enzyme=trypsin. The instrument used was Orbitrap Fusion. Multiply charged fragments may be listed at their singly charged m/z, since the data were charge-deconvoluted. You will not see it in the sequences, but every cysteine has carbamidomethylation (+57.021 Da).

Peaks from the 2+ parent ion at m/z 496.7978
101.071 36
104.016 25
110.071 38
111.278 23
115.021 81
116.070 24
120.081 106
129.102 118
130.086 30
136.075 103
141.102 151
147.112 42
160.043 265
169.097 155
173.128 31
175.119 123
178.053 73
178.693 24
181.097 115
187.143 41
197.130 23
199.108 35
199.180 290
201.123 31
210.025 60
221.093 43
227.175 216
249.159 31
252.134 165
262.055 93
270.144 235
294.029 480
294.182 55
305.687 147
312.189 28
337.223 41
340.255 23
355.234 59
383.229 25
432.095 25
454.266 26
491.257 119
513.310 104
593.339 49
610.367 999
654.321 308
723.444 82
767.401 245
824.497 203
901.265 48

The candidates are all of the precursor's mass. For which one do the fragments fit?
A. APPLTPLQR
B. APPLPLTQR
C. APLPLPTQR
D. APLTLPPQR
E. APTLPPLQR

Answer: E
For the b and y ions, the match counts are 4 for A, 3 for B, 3 for C, 6 for D and 9 for E.

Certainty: 0.99
Interpreted peaks:
101.071,imm. Q
141.102,a2
169.097,b2
175.119,y1
181.097,int. PT-H2O
199.108,int. PT
252.134,b3-H2O
270.144,b3
294.182,int. PTL-H2O
305.687,y5++
312.189,int. PTL
355.234,a4
383.229,b4
513.310,y4
593.339,y5-NH3
610.367,y5
723.444,y6
824.497,y7